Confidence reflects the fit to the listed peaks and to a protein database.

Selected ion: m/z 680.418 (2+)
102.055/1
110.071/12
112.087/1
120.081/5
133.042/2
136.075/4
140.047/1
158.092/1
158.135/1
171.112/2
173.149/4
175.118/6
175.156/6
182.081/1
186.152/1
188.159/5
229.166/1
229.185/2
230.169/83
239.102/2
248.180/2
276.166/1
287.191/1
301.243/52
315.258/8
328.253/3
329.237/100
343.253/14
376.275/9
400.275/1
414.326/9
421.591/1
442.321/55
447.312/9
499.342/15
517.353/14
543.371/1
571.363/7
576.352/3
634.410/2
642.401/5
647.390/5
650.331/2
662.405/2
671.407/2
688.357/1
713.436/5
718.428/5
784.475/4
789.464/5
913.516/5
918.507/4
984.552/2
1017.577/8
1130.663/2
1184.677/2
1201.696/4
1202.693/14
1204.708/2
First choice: (tmt)-IVEAAAEAK(tmt) (95%)
Molecular formula: C55[13C]8H108N12[15N]2O18; Monoisotopic mass: 1358.8175 Da; Matched intensity: 47%; Cleavages seen: 8 of 8; Taxon: Nematostella vectensis; Neutral mass: 1358.821 Da; Order not shown by the fragments: none
Fragment ions:
Imm-E: 102.06
cleaved tag: 230.17
a1: 315.26
b1: 343.25
y1: 376.28
a2: 414.33
b2: 442.32
y2: 447.31
a3: 543.37
b3: 571.36
y3: 576.35
b4: 642.40
y4: 647.39
precursor-18^2: 671.41
b5: 713.44
y5: 718.43
b6: 784.48
y6: 789.46
b7: 913.52
y7: 918.51
b8: 984.55
y8: 1017.58

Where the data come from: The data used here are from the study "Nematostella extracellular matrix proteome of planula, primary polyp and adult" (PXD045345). The sample under study is from Nematostella vectensis. Sample details: material: decellularized mesoglea (extracellular matrix). Digestion: trypsin. Instrument = Q Exactive.